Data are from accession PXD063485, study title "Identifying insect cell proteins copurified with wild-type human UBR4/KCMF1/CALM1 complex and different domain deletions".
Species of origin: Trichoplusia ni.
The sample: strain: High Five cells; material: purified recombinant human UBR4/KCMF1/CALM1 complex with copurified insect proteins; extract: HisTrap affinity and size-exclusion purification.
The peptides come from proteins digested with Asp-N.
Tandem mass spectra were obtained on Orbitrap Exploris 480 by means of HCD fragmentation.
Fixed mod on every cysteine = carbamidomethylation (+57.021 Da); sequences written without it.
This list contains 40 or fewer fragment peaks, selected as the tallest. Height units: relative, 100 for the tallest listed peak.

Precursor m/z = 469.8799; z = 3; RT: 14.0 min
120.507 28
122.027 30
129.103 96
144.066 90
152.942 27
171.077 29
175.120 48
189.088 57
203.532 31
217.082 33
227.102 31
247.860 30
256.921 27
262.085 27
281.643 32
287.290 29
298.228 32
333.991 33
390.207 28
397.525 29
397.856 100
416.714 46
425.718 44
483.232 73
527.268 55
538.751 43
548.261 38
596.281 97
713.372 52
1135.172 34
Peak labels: 175.120 = y(1)+ +R; 390.207 = y(3)+ +QS; 527.268 = y(4)+ +H; 713.372 = y(6)+ +SV; 425.718 = y(7)++ +H; 483.232 = y(8)++ +D; 596.281 = y(10)++ +PE; 397.856 = y(10)+++; 217.082 = b(2)+ +DT; 416.714 = y(7)-H2O++; 538.751 = y(9)-H2O++; 189.088 = a(2)+; 227.102 = int PE
Candidate sequences:
#1 DTPEDHSVHQSR	near certain, 99%
Modifications: none
Theoretical neutral mass: 1406.6175 Da
Matched intensity: 52%
Bond coverage: 7 of 11
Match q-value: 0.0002
Protein's organism: Trichoplusia ni
Order not fixed by the main ion series: D1-T2, P3-E4, S7-V8, Q10-S11